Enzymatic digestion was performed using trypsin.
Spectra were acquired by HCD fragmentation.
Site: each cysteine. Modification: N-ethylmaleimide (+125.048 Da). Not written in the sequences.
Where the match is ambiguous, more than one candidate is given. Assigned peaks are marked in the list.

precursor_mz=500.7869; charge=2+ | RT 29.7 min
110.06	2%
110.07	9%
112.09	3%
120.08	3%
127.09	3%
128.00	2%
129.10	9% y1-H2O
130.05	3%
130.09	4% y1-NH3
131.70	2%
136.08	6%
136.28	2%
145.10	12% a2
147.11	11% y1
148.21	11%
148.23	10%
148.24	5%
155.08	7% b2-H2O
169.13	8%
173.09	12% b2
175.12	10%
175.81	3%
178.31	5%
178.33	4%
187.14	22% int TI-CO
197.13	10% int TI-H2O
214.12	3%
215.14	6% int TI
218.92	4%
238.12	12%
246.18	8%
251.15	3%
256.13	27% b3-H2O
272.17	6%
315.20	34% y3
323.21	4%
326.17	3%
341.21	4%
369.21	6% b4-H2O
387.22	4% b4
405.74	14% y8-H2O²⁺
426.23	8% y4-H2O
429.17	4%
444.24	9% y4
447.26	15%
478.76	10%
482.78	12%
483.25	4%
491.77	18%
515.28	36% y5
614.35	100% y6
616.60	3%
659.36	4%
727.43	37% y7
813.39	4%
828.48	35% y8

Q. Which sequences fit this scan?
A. ATTIVAEPAK
Confidence in the match: 99%